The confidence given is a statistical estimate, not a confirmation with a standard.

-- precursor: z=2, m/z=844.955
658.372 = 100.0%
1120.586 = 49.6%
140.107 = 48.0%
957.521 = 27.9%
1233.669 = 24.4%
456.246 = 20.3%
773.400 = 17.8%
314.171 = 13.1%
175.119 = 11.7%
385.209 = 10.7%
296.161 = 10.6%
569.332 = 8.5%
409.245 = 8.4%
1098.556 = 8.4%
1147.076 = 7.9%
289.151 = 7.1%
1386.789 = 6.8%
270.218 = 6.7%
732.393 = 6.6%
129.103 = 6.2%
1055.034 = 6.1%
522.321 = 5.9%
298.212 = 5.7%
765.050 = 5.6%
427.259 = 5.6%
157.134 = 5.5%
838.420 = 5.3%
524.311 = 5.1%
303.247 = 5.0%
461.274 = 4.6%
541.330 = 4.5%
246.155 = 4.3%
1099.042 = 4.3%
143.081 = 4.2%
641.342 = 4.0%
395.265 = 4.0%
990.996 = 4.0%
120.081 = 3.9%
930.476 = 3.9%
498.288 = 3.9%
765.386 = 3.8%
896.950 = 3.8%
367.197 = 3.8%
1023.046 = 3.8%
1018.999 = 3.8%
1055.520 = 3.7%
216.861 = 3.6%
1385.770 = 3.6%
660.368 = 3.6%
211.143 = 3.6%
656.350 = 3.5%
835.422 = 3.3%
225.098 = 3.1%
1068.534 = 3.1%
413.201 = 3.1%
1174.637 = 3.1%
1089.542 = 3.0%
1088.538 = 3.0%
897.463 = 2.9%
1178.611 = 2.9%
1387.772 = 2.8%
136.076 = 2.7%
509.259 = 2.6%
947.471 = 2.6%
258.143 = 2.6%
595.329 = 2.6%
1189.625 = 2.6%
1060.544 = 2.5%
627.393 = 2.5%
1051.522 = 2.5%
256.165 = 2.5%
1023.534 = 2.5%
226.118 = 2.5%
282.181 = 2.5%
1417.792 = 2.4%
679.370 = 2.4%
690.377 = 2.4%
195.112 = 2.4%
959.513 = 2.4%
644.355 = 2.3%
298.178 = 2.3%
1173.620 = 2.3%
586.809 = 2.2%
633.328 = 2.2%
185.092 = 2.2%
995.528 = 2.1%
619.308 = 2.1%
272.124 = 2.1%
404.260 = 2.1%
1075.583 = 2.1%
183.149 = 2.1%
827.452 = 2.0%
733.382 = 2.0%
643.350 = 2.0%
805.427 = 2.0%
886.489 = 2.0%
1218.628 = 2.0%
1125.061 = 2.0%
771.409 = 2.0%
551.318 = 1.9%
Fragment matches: 175.119 [y1+]; 246.155 [y2+]; 658.372 [y5+]; 773.400 [y6+]; 957.521 [y8+]; 1120.586 [y9+]; 1233.669 [y10+]; 1417.792 [y11+]; 143.081 [b2+]; 272.124 [b3+]; 456.246 [b4+]; 569.332 [b5+]; 732.393 [b6+]; 641.342 [y5-NH3+]; 551.318 [b5-H2O+]; 256.165 [int. K[+56.0262]A]; 270.218 [int. K[+56.0262]L-CO]; 296.161 [int. EK[+56.0262]-H2O]; 298.212 [int. K[+56.0262]L]; 314.171 [int. EK[+56.0262]]; 367.197 [int. AEK[+56.0262]-H2O]; 385.209 [int. AEK[+56.0262]]; 409.245 [int. EK[+56.0262]L-H2O]; 427.259 [int. EK[+56.0262]L]; 461.274 [int. K[+56.0262]LY]; 136.076 [Imm-Y]
Possible peptides:
1. AAEK[+56.0262]LYLADPMK[+56.0262]AR (0.90)
Elemental formula: C76H125N19O22S; Monoisotopic mass: 1687.8967 Da; Backbone bonds with an ion: 9 of 13; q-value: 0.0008; Residues the ladder does not order: L7-A8, P10-K12

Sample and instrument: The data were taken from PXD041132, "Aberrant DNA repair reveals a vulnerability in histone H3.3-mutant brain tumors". The origin of the sample is Homo sapiens. Experimental condition: strain: U2OS; material: cells (histone gel bands from total extract). The protease here was trypsin. Setup: Q Exactive HF, HCD.